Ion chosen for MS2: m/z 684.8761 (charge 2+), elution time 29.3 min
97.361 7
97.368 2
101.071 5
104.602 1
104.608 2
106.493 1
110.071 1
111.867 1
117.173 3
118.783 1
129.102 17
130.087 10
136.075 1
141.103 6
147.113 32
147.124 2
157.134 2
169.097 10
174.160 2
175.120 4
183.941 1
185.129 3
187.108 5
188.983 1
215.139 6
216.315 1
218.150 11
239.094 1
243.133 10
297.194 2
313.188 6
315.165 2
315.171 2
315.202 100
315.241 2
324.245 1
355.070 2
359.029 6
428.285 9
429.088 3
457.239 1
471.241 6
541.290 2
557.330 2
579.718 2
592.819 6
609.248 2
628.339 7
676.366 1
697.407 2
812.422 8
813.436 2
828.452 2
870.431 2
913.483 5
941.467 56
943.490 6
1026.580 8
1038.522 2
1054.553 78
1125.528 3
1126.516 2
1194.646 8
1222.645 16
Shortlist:
#1 LAQIDRDEIPAK (0.99)
Modified residues: none | Monoisotopic mass: 1367.7409 Da | Error: -2.4 ppm | Share of listed intensity explained: 83% | Cleavages seen: 11 of 11 | Protein: Toxic anion resistance family protein (Pden_2951, A1B691) | Taxon: Paracoccus denitrificans
Matched peaks: 101.071 = Imm-Q; 129.102 = y1-H2O+; 130.087 = y1-NH3+; 141.103 = int(PA-CO); 147.113 = y1+; 157.134 = a2+; 169.097 = int(PA); 185.129 = b2+; 215.139 = int(EI-CO); 218.150 = y2+; 243.133 = int(EI); 297.194 = y3-H2O+; 313.188 = b3+; 315.202 = y3+; 428.285 = y4+; 471.241 = b8++; 541.290 = b5+; 557.330 = y5+; 592.819 = y10++; 628.339 = y11++; 676.366 = p-NH3++; 697.407 = b6+; 812.422 = b7+; 828.452 = y7+; 941.467 = b8+; 943.490 = y8+; 1054.553 = b9+; 1194.646 = a11+; 1222.645 = b11+

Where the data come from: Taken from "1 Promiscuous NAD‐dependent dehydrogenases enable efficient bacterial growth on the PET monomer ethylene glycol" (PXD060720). Taxon: Paracoccus denitrificans SD1. Proteins were digested with trypsin. Fragment spectra were generated by HCD and measured on Orbitrap Exploris 480.